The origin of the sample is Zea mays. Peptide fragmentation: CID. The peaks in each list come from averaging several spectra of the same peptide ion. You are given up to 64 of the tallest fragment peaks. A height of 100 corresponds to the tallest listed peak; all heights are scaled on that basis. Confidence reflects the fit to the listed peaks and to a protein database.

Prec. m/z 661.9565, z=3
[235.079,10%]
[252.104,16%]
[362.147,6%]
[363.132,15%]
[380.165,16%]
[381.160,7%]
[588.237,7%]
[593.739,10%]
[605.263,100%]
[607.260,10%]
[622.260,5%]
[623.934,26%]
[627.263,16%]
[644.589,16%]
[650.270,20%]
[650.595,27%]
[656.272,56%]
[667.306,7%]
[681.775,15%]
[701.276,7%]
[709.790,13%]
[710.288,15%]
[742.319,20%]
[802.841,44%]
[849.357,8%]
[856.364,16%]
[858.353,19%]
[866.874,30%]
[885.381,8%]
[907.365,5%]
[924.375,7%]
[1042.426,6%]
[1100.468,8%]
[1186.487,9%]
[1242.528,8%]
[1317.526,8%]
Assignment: NHQSVTMSGWNHPDMSR 99%
Modified residues: none
Chemical formula: C81H122N28O27S2
Bond coverage: 11 of 16
Identified fragments:
- 605.263: y5
- 656.272: precursor-NH3(3+)
- 802.841: y14(2+)
- 866.874: y15(2+)
- 623.934: y16(3+)
- 742.319: y6
- 650.270: b6-NH3
- 858.353: y15-NH3(2+)
- 380.165: b3
- 856.364: y7
- 252.104: b2
- 363.132: b3-NH3
- 710.288: y12(2+) M+1
- 681.775: b12-NH3(2+)
- 709.790: y12(2+)
- 235.079: b2-NH3
- 593.739: y10(2+)
- 1186.487: y10
- 1242.528: b11
- 885.381: b8
- 1317.526: y11
- 701.276: y12-NH3(2+)
- 924.375: b9-H2O
- 588.237: y5-NH3
- 667.306: b6
- 362.147: b3-H2O
- 1042.426: y8